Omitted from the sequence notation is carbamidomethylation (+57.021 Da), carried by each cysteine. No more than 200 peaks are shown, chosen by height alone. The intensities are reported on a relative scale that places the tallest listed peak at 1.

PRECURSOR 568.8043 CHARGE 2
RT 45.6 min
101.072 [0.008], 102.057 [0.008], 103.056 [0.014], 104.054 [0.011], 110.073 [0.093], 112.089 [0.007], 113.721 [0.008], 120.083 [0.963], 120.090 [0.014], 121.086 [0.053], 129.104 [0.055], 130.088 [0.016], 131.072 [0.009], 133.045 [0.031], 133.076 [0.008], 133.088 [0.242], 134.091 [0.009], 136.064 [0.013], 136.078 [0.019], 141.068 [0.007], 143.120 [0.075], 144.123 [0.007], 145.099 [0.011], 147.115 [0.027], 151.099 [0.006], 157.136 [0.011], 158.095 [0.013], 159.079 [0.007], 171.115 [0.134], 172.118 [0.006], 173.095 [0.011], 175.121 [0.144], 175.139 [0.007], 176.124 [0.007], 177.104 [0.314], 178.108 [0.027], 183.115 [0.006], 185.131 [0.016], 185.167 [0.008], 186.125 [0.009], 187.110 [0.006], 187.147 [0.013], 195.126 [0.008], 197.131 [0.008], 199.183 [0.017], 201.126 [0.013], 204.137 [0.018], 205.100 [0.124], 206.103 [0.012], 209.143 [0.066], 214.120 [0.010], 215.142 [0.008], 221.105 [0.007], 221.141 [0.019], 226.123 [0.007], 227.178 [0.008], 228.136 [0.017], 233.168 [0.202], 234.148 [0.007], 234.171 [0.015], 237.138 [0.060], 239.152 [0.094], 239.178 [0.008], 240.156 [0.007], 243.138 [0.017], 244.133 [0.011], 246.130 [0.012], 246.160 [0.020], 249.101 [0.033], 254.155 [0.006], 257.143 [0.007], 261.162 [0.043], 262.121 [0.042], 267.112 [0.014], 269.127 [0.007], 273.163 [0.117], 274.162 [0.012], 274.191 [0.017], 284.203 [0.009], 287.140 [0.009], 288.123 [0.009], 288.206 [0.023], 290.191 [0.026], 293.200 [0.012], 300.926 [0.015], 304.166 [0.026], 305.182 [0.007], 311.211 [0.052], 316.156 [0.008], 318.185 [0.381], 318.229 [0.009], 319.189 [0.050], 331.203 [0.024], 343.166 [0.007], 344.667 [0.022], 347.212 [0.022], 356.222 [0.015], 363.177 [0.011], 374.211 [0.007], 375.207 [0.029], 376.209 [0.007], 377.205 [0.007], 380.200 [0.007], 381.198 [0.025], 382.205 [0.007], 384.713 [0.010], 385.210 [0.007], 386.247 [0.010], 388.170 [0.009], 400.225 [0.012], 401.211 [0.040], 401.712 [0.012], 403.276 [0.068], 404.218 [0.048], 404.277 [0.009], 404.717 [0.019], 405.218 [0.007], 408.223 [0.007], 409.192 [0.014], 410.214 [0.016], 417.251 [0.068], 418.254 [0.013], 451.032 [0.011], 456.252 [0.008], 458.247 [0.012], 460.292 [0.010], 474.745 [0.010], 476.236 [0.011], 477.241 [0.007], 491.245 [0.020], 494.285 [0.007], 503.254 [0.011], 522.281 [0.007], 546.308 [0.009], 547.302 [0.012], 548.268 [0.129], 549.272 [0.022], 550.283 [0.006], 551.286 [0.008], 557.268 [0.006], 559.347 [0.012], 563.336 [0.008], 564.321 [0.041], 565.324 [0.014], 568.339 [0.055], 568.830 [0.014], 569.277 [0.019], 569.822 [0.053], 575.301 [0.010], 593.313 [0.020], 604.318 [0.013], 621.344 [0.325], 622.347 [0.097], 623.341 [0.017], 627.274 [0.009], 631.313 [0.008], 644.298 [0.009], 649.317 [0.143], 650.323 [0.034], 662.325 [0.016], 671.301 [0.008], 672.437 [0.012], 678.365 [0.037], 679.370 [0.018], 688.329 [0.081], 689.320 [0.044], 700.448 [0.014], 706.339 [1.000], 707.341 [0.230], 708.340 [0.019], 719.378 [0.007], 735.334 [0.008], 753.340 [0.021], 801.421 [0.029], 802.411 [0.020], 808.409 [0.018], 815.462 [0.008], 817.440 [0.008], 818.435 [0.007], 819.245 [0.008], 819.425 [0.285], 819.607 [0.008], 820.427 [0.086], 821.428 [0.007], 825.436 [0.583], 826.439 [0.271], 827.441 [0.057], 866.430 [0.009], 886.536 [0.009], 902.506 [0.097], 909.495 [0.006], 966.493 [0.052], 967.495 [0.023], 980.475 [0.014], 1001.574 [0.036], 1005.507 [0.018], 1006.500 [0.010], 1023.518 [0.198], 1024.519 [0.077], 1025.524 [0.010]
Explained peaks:
* 104.05 = immonium M
* 112.09 = immonium R-NH3
* 120.08 = immonium F
* 121.09 = immonium F iso1
* 141.07 = int GT-H2O
* 143.12 = a2
* 144.12 = a2 iso1
* 158.10 = y1-NH3
* 159.08 = int GT
* 171.12 = b2
* 172.12 = b2 iso1
* 175.12 = y1
* 176.12 = y1 iso1
* 177.10 = int GF-CO
* 178.11 = int GF-CO iso1
* 205.10 = int GF
* 206.10 = int GF iso1
* 233.17 = int FI-CO
* 234.17 = int FI-CO iso1
* 246.16 = y2
* 261.16 = int FI
* 290.19 = a3
* 316.16 = y6-H2O(2+)
* 318.19 = b3
* 319.19 = b3 iso1
* 344.67 = y7-H2O(2+)
* 375.21 = int GFIG
* 376.21 = int GFIG iso1
* 377.21 = y3
* 401.21 = y8-H2O(2+)
* 401.71 = y8-H2O(2+) iso1
* 410.21 = y8(2+)
* 474.75 = y9-H2O(2+)
* 491.25 = y4
* 503.25 = y10-H2O(2+)
* 548.27 = y5
* 549.27 = y5 iso1
* 649.32 = y6
* 650.32 = y6 iso1
* 688.33 = y7-H2O
* 706.34 = y7
* 707.34 = y7 iso1
* 708.34 = y7 iso2
* 801.42 = y8-H2O
* 819.43 = y8
* 820.43 = y8 iso1
* 821.43 = y8 iso2
* 966.49 = y9
* 967.50 = y9 iso1
* 1005.51 = y10-H2O
* 1023.52 = y10
* 1024.52 = y10 iso1
* 1025.52 = y10 iso2
Suggested sequence: IGFIGTGNMAR
Assignment confidence: very high
Calculated monoisotopic mass: 1135.5808 Da
Bond coverage: 10 of 10
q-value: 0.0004
From protein: Pyrroline-5-carboxylate reductase (proC, A0AAW9K0K0)
Location: 3-13
Protein's organism: Carnobacterium maltaromaticum
Neutral mass: 1135.594 Da
Stretches of unproven order: none

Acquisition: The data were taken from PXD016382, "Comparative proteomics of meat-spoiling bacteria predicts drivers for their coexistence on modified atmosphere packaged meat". Recorded for this sample: material: bacterial cells; medium: meat simulation medium; time: exponential growth phase. The proteins underwent trypsin digestion. Fragmentation by HCD; spectra measured on Q Exactive HF-X.